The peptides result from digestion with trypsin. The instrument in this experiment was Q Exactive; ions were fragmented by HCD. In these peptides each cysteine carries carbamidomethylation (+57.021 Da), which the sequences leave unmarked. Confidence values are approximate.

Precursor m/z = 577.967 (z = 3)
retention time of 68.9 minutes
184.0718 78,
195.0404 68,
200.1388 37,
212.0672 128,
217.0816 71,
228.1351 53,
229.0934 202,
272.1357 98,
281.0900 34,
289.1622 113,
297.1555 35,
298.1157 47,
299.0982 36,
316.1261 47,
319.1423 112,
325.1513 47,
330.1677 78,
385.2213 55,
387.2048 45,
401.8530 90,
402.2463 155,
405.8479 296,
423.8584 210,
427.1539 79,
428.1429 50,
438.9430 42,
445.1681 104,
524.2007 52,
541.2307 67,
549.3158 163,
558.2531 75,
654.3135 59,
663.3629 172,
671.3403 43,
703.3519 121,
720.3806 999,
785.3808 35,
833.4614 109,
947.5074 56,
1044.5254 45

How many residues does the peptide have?
15 amino acid residues.

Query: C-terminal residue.
Arginine [R].

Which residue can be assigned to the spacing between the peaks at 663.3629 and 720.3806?
Difference 57.0177, in line with glycine (G) (residue mass 57.0215).

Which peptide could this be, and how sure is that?
#1 NNSELLNNLGNFINR (prob. 99%)

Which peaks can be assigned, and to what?
LN-CO internal 200.1388
b2-NH3 212.0672
SE internal 217.0816
LN internal 228.1351
b2 229.0934
y2-NH3 272.1357
y2 289.1622
b3-H2O 298.1157
b3-NH3 299.0982
b3 316.1261
GNF internal 319.1423
SEL internal 330.1677
y3-NH3 385.2213
y3 402.2463
b4-H2O 427.1539
b4-NH3 428.1429
b4 445.1681
b5-NH3 541.2307
y4 549.3158
b5 558.2531
b6-NH3 654.3135
y5 663.3629
b6 671.3403
y6-NH3 703.3519
y6 720.3806
b7 785.3808
y7 833.4614
y8 947.5074
y9-NH3 1044.5254

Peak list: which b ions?
b2, b3, b4, b5, b6 and b7.

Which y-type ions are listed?
y2, y3, y4, y5, y6, y7 and y8.

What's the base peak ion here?
Ion: y6. m/z: 720.3806. Corresponds to the last 6 residues (GNFINR), charge 1+.